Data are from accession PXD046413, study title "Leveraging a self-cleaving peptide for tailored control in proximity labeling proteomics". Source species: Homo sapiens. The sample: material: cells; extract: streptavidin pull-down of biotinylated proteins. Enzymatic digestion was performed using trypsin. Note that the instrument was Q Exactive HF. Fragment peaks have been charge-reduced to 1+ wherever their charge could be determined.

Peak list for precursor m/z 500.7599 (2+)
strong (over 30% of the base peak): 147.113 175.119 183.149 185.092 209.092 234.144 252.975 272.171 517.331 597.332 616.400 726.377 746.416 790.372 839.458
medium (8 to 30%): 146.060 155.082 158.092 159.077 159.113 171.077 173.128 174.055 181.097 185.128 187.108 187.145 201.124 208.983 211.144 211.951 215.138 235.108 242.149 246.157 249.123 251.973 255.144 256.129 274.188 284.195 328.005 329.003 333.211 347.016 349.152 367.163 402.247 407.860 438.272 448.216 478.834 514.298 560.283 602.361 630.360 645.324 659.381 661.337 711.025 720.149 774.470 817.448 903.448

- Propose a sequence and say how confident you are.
  PLEM(+15.99)IEPR
Match probability: 99%
Close rivals: n/a

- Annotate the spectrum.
  y6-CH4SO	726.377
y2	272.171
a2	183.149
y1	175.119
y7-CH4SO	839.458
y5-CH4SO	597.332
y6	790.372
b2	211.144
y1-NH3	158.092
y2-NH3	255.144
y4	514.298
y5	661.337
y7	903.448

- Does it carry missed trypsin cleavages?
  No.